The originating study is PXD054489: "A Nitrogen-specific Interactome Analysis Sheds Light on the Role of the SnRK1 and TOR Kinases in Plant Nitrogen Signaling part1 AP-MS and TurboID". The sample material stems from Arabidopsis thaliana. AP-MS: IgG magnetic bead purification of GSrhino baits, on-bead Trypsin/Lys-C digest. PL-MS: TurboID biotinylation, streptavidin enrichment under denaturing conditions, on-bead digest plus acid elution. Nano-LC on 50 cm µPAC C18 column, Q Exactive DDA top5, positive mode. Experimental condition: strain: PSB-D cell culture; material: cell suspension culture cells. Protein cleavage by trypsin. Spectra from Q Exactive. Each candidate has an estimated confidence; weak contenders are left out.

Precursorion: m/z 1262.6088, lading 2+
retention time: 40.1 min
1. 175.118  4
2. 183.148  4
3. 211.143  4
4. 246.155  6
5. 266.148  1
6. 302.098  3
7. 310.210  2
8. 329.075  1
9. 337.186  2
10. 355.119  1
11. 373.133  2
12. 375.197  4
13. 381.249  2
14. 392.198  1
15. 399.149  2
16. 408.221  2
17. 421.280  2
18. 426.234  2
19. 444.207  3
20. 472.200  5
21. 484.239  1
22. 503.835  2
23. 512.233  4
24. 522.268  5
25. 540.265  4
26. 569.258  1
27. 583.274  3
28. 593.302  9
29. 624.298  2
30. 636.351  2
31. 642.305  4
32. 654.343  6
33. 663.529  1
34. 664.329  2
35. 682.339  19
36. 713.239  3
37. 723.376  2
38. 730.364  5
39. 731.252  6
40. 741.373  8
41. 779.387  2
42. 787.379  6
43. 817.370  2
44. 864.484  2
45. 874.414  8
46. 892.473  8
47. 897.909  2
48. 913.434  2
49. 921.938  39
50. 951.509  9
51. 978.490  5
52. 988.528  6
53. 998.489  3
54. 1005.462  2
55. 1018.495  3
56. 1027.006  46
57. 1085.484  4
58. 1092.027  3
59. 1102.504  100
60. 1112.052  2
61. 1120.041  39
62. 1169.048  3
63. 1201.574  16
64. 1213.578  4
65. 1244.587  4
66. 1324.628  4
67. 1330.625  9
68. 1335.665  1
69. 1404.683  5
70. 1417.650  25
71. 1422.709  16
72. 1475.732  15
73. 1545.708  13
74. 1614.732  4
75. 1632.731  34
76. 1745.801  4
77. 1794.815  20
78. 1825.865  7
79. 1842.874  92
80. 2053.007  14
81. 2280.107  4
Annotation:
175.118  y1 +R
246.155  y2 +A
375.197  y3 +E
522.268  y4 +F
593.302  y5 +A
730.364  y6 +H
787.379  y7 +G
874.414  y8 +S
1005.462  y9 +M
1102.504  y10 +P
1201.574  y11 +V
1330.625  y12 +E
1417.650  y13 +S
1545.708  y14 +Q
1632.731  y15 +S
1745.801  y16 +L
1842.874  y17 +P
921.938  y17++
978.490  y18++ +L
2053.007  y19 +P
1027.006  y19++
1120.041  y21++ +GE
472.200  b5
569.258  b6 +P
682.339  b7 +L
779.387  b8 +P
892.473  b9 +L
1422.709  b14
1085.484  y10-NH3
1614.732  y15-H2O
1825.865  y17-NH3
913.434  y17-NH3++
1018.495  y19-NH3++
1169.048  y22-NH3++
664.329  b7-H2O
1404.683  b14-H2O
444.207  a5
654.343  a7
864.484  a9
183.148  internal-PL-CO
211.143  internal-PL
302.098  internal-N(deam)GE
373.133  internal-AN(deam)GE
399.149  internal-N(deam)GEP
421.280  internal-PLPL
426.234  internal-PLSQ
642.305  internal-PLSQSE
Likeliest peptide: VAN(deam)GEPLPLSQSEVPMSGHAFEAR
Probability correct: 95%
PTMs: deamidation on N3
Formula: C109H170N30O37S
Monoisotopic mass: 2523.2064 Da
Mass error: -1.3 ppm
Backbone bonds with an ion: 20 of 23
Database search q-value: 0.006